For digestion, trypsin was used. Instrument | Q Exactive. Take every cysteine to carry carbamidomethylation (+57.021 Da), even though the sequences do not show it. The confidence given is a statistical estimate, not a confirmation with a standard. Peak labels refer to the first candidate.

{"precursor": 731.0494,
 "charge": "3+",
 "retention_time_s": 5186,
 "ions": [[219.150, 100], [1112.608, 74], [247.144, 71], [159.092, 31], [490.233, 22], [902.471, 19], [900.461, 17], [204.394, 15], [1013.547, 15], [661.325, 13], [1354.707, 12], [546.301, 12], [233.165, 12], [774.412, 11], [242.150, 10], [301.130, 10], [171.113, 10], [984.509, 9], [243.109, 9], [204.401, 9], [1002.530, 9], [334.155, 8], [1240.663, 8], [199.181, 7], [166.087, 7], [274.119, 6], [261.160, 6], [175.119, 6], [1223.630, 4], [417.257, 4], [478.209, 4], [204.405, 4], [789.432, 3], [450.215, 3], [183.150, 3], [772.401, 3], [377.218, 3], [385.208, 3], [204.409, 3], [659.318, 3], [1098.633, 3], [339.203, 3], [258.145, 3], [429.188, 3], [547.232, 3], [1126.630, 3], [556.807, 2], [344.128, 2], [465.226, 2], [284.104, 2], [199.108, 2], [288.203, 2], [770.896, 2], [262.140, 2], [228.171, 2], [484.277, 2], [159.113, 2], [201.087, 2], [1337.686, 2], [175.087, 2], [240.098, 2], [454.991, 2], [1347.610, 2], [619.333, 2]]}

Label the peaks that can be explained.
546.30 [y4]; 661.33 [y5 +D]; 774.41 [y6 +I]; 902.47 [y7 +Q]; 1112.61 [y9 +PL]; 556.81 [y9++]; 1240.66 [y10 +Q]; 1354.71 [y11 +N]; 770.90 [y12++ +W]; 247.14 [b2 +VF]; 1223.63 [y10-NH3]; 1337.69 [y11-NH3]; 219.15 [a2]; 171.11 [internal-IG]; 233.17 [internal-FI-CO]; 242.15 [internal-LQ]; 243.11 [internal-NQ]; 258.15 [internal-IGS]; 261.16 [internal-FI]; 301.13 [internal-WN]; 334.16 [internal-FW]; 339.20 [internal-QPL]; 429.19 [internal-WNQ]; 478.21 [internal-GSFW]; 159.09 [W immonium]

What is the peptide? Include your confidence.
VFIGSFWNQPLQIDENRK
Match probability: 99%

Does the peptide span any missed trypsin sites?
Cleavage did not occur after R17; the total is 1.